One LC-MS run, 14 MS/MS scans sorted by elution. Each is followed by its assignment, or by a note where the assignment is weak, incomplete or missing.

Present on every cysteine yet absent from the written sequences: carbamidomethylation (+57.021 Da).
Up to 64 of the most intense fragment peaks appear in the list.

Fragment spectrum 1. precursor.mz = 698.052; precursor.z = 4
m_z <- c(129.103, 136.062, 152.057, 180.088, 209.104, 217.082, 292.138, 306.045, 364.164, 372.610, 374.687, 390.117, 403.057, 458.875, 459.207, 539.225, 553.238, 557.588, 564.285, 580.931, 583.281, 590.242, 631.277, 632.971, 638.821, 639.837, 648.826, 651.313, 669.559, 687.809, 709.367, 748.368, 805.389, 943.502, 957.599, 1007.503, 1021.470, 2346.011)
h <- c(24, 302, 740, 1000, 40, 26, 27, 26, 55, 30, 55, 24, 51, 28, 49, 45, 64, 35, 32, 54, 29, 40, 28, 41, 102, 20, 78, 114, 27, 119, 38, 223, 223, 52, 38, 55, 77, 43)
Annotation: y3 = 364.164, y5 = 564.285, y6 = 651.313, y7 = 748.368, y7^2+ = 374.687, y8 = 805.389, y10 = 1021.470, b15^3+ = 590.242, y1-18 = 129.103, y9-17^2+ = 459.207, b12-98^2+ = 687.809
Potential peptides:
1) GSHS[+79.9663]PQRPQLHS[+79.9663]PAQSEGPSSLCGK | 60%
2) GS[+79.9663]HSPQRPQLHS[+79.9663]PAQSEGPSSLCGK | 20%
3) GS[+79.9663]HS[+79.9663]PQRPQLHSPAQSEGPSSLCGK | 10%
The fragments leave the site open.
Species: Homo sapiens
Measured neutral mass: 2788.179 Da

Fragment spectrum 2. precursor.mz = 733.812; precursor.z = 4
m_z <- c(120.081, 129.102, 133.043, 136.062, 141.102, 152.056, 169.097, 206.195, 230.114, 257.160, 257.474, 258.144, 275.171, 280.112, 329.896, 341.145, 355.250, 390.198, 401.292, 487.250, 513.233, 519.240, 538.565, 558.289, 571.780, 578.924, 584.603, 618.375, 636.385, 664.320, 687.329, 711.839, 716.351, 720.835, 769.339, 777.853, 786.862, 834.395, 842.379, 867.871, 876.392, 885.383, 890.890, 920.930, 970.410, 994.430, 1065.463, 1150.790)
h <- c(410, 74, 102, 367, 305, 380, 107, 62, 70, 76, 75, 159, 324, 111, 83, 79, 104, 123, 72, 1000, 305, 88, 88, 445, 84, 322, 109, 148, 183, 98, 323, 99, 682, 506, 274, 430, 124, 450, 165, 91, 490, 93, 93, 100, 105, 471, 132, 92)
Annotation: y2 = 275.171, y3 = 390.198, y4 = 487.250, y5 = 558.289, y6 = 687.329, y7 = 834.395, y8 = 994.430, y9 = 1065.463, y1-18 = 129.102, y2-18 = 257.160, y2-17 = 258.144, b2-98 = 169.097, b13-98^2+ = 720.835, b14-98^2+ = 777.853, internal-PDQ = 341.145, Imm-F = 120.081, Imm-C(cam) = 133.043
Potential peptides:
1) S[+79.9663]VEDVRPHHTDANNQSACFEAPDQK | 95%
Modifications: phosphorylation on S1
Elemental formula: C117H179N38O47PS
Bonds covered: 8 of 24
Species: Homo sapiens
Measured neutral mass: 2931.219 Da

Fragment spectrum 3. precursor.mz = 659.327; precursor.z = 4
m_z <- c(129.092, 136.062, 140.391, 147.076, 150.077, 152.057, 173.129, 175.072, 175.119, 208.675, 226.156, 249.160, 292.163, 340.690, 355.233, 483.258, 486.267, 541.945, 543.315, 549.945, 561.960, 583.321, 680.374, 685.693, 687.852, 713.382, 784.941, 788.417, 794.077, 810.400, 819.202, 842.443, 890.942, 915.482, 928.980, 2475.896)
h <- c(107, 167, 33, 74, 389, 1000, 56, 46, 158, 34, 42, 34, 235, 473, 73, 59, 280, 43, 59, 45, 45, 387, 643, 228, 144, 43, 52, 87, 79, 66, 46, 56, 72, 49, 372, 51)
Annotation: y1 = 175.119, y4 = 486.267, y5 = 583.321, y5^2+ = 292.163, y6 = 680.374, y6^2+ = 340.690, b2 = 175.072, b5-98 = 483.258, b17-98^2+ = 928.980, a2 = 147.076, internal-PK = 226.156
Potential peptides:
1) SSPKT[+79.9663]PPRRPVPVADCEPPPVDR | 75%
2) SS[+79.9663]PKTPPRRPVPVADCEPPPVDR | 10%
The fragments leave the site open.
Species: Homo sapiens
Measured neutral mass: 2633.279 Da

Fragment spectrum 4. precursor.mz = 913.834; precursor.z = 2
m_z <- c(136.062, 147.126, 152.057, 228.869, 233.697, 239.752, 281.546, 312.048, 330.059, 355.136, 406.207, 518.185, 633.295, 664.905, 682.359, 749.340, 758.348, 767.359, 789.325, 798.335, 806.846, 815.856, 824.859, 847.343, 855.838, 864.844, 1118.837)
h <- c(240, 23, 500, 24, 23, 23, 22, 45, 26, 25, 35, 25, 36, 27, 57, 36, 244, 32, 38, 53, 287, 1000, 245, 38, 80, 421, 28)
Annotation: y4 = 406.207, y6 = 682.359, prec-98^2+ = 864.844
Potential peptides:
1) DS[+79.9663]YSSSRS[+79.9663]DLYSSGR | 10%
2) DS[+79.9663]YSSS[+79.9663]RSDLYSSGR | 5%
3) DS[+79.9663]YSS[+79.9663]SRSDLYSSGR | 5%
4) DS[+79.9663]YS[+79.9663]SSRSDLYSSGR | 5%
The fragments leave the site open.
Measured neutral mass: 1825.653 Da

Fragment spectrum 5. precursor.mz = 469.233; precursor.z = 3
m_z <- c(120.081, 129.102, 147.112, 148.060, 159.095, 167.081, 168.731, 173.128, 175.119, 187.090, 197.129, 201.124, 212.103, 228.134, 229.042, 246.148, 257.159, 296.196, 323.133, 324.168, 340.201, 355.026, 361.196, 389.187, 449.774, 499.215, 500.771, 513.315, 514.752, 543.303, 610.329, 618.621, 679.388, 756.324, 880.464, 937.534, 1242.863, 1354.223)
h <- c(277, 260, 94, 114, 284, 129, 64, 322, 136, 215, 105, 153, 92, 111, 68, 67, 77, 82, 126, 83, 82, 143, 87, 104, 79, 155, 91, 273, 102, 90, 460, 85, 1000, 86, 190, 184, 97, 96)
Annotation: y1 = 175.119, y4 = 513.315, y4^2+ = 257.159, y6^2+ = 389.187, b2 = 201.124, y6-98 = 679.388, y6-98^2+ = 340.201, y8-98 = 880.464, a2 = 173.128
Potential peptides:
1) LSVQSNPS[+79.9663]PQLR | 90%
Modifications: phosphorylation on S8
Elemental formula: C56H97N18O22P
Bonds covered: 4 of 11
Measured neutral mass: 1404.677 Da

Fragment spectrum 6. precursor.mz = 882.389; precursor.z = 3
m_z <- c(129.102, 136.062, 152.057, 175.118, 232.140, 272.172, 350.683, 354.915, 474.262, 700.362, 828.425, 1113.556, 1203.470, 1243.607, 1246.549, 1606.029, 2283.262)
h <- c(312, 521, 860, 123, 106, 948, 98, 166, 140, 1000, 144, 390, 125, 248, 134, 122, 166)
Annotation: y1 = 175.118, y2 = 232.140, y4 = 474.262, y6 = 700.362, y6^2+ = 350.683, y7 = 828.425, y11 = 1243.607, b11 = 1203.470
Potential peptides:
1) DNQHQGSYSEGAQMNGIQPEEIGR | 90%
Modifications: none
Elemental formula: C107H165N35O42S
Bonds covered: 7 of 23
Species: Homo sapiens
Measured neutral mass: 2644.145 Da

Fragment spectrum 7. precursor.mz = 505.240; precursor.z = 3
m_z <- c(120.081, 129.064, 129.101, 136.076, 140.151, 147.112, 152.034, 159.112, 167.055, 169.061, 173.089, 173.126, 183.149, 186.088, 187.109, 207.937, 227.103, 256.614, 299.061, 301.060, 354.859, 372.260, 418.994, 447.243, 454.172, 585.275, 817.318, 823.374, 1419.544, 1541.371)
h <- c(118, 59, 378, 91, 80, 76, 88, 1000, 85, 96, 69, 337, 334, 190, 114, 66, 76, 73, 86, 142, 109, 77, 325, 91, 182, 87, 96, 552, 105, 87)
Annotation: nothing assigned
Potential peptides: none found
Measured neutral mass: 1512.698 Da

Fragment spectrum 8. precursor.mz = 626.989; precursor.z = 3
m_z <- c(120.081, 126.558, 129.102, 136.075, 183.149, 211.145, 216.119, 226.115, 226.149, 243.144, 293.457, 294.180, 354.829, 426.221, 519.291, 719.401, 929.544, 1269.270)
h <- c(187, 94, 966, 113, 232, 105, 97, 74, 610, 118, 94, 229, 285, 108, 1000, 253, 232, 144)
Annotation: y2 = 294.180, y4 = 519.291, y6 = 719.401, y8 = 929.544, b2 = 243.144, y1-18 = 129.102, b2-17 = 226.115, internal-PI-28 = 183.149, internal-PI = 211.145, Imm-F = 120.081
Potential peptides:
1) KNS[+79.9663]WEPKPITVPQFK | 90%
Modifications: phosphorylation on S3
Elemental formula: C85H132N21O25P
Bonds covered: 5 of 14
Species: Homo sapiens
Measured neutral mass: 1877.945 Da

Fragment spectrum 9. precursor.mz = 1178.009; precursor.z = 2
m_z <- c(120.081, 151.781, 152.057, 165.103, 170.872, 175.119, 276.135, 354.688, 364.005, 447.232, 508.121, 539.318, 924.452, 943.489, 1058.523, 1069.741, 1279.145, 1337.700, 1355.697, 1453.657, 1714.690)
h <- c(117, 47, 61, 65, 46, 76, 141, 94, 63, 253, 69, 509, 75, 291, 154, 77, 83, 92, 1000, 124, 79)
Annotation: y1 = 175.119, y4 = 447.232, y13 = 1453.657, b2 = 276.135, y9-98 = 943.489, y10-98 = 1058.523, y13-98 = 1355.697, Imm-F = 120.081
Potential peptides:
1) FQSDSSSYPTVDSNS[+79.9663]LLGQSR | 50%
2) FQSDSSSYPTVDS[+79.9663]NSLLGQSR | 40%
The fragments leave the site open.
Species: Homo sapiens
Measured neutral mass: 2354.003 Da

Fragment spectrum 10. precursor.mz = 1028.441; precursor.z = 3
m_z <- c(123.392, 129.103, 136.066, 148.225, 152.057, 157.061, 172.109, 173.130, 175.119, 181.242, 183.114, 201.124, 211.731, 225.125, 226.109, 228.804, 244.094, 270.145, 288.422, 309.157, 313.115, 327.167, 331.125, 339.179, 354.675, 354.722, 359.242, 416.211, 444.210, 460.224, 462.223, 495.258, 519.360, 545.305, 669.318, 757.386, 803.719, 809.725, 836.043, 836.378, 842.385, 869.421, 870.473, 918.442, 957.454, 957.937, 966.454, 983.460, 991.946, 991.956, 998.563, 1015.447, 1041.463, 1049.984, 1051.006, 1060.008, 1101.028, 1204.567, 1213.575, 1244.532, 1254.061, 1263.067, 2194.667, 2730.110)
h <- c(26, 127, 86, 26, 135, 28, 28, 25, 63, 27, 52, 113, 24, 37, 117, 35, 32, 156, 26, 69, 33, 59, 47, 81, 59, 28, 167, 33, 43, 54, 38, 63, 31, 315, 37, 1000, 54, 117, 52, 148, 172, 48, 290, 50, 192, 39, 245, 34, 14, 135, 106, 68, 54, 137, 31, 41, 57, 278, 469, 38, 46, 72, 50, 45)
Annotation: y1 = 175.119, y3 = 359.242, y5 = 545.305, y7 = 757.386, y8 = 870.473, y9 = 998.563, y18^2+ = 1015.447, b2 = 201.124, b5 = 462.223, y18-98^2+ = 966.454, b2-18 = 183.114, b3-18 = 270.145, b5-18 = 444.210, b8-18 = 669.318, a2 = 173.130, internal-PGAT = 327.167
Potential peptides:
1) LSSSSPGATVS[+79.9663]PSSS[+79.9663]DAEYDKLPDADLAR | 20%
2) LSSSSPGATVS[+79.9663]PS[+79.9663]SSDAEYDKLPDADLAR | 15%
3) LSSSSPGATVS[+79.9663]PSS[+79.9663]SDAEYDKLPDADLAR | 15%
4) LSSSSPGAT[+79.9663]VSPSSS[+79.9663]DAEYDKLPDADLAR | 5%
The fragments leave the site open.
Measured neutral mass: 3082.301 Da

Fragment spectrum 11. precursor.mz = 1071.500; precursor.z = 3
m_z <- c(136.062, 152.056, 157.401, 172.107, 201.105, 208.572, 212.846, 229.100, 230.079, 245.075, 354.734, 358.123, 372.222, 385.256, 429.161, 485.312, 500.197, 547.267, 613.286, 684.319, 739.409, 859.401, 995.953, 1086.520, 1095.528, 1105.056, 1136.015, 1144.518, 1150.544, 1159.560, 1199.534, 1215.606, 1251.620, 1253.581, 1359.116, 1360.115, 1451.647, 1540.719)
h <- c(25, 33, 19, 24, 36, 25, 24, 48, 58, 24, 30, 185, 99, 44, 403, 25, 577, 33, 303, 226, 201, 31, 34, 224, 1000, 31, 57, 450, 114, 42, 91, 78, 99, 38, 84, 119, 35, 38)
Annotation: y3 = 385.256, y7 = 739.409, y24^2+ = 1144.518, b3 = 358.123, b4 = 429.161, b5 = 500.197, b6 = 613.286, b7 = 684.319, y24-98^2+ = 1095.528, y25-98^2+ = 1159.560, y25-18^2+ = 1199.534, y27-98^2+ = 1251.620, internal-DE = 245.075
Potential peptides:
1) [+42.0106]-ADEAALALQPGGSPSAAGADREAASS[+79.9663]PAGEPLR | 65%
2) [+42.0106]-ADEAALALQPGGSPSAAGADREAAS[+79.9663]SPAGEPLR | 15%
3) [+42.0106]-ADEAALALQPGGS[+79.9663]PSAAGADREAASSPAGEPLR | 5%
The fragments leave the site open.
Species: Homo sapiens
Measured neutral mass: 3211.478 Da

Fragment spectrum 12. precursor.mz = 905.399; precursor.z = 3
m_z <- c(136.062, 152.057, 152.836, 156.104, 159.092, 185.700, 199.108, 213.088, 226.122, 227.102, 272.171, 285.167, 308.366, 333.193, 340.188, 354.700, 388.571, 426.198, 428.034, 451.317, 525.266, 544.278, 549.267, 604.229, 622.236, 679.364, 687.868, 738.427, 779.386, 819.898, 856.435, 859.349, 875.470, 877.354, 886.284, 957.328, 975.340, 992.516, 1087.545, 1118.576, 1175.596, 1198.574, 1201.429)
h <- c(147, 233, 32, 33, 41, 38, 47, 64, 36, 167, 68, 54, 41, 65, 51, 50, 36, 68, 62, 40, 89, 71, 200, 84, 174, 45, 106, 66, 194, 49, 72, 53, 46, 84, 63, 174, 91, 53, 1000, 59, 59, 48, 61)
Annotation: y2 = 333.193, y4 = 549.267, y7 = 875.470, y9 = 1087.545, y9^2+ = 544.278, b2 = 285.167, b8 = 975.340, b10 = 1201.429, y10-17 = 1198.574, b5-98 = 622.236, b7-18 = 886.284, b8-98 = 877.354, b8-18 = 957.328, internal-PE-28 = 199.108, internal-PD = 213.088, internal-PE = 227.102, internal-PEL = 340.188, internal-PDVN = 426.198, internal-PELGQ = 525.266, Imm-W = 159.092
Potential peptides:
1) RQS[+79.9663]ST[+79.9663]PSAPELGQQPDVNISEWK | 35%
2) RQSS[+79.9663]T[+79.9663]PSAPELGQQPDVNISEWK | 35%
3) RQS[+79.9663]S[+79.9663]TPSAPELGQQPDVNISEWK | 15%
The fragments leave the site open.
Species: Homo sapiens
Measured neutral mass: 2713.175 Da

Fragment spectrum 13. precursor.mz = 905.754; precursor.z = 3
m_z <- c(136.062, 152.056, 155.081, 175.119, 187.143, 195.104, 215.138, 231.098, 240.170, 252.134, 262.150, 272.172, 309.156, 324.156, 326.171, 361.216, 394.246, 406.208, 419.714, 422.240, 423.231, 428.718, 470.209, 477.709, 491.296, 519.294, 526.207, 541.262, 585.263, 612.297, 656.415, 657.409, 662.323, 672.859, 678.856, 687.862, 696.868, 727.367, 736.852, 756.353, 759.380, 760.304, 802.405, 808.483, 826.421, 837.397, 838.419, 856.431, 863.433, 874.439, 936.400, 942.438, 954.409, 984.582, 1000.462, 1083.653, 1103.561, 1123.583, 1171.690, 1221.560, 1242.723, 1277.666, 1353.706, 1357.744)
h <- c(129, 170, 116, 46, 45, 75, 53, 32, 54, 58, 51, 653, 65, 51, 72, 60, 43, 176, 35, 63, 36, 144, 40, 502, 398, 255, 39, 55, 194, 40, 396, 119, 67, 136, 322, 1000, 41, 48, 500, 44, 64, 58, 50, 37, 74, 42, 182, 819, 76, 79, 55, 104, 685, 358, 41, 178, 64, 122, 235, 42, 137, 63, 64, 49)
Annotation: y1 = 175.119, y2 = 272.172, y4 = 526.207, y6 = 760.304, y8 = 954.409, y8^2+ = 477.709, y11 = 1221.560, y14^2+ = 736.852, b2 = 231.098, y6-98 = 662.323, y7-98 = 759.380, y8-98 = 856.431, y8-18 = 936.400, y8-98^2+ = 428.718, y11-98 = 1123.583, y13-98 = 1277.666, y14-98^2+ = 687.862, b3-18 = 326.171, b6-18 = 612.297, b8-18 = 756.353, b9-18 = 942.438, internal-GP = 155.081, internal-TI-28 = 187.143, internal-TI = 215.138, internal-PPG = 252.134, internal-PGPG = 309.156, internal-PEP = 324.156, internal-PPGPG = 406.208, internal-PGPGI = 422.240, internal-PPGPGI = 519.294
Potential peptides:
1) ETIQGTGSWGPEPPGPGIPPAYSS[+79.9663]PR | 70%
2) ETIQGTGSWGPEPPGPGIPPAYS[+79.9663]SPR | 20%
The fragments leave the site open.
Species: Homo sapiens
Measured neutral mass: 2714.240 Da

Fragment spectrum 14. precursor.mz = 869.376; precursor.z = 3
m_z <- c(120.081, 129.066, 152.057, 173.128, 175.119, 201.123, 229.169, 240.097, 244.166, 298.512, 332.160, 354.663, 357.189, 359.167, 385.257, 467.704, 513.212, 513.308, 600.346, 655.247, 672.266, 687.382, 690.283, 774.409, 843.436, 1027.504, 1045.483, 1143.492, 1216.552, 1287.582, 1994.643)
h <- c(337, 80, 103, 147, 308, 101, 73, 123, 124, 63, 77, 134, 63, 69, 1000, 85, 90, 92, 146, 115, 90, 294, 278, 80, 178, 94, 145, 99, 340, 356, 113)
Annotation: y1 = 175.119, y3 = 385.257, y4 = 513.308, y5 = 600.346, y6 = 687.382, y7 = 774.409, b6 = 690.283, y8-98 = 843.436, y10-98 = 1045.483, y12-98 = 1216.552, y13-98 = 1287.582, b2-18 = 240.097, internal-AG = 129.066, internal-SL-28 = 173.128, internal-SL = 201.123, internal-PFS = 332.160, Imm-F = 120.081
Potential peptides:
1) EQFGNNPFSSLAGNSDS[+79.9663]SSSQPLR | 80%
Measured neutral mass: 2605.106 Da

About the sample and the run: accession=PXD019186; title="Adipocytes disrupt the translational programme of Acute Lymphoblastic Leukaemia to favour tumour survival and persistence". Sample source (organism): Homo sapiens. Experimental condition: strain: Nalm-6; material: leukaemia cells isolated from co-culture; health: acute lymphoblastic leukaemia; medium: RPMI 1640 with 10% FBS; extract: phosphopeptides (TiO2 enrichment). Enzyme: trypsin. The spectra were recorded on Q Exactive.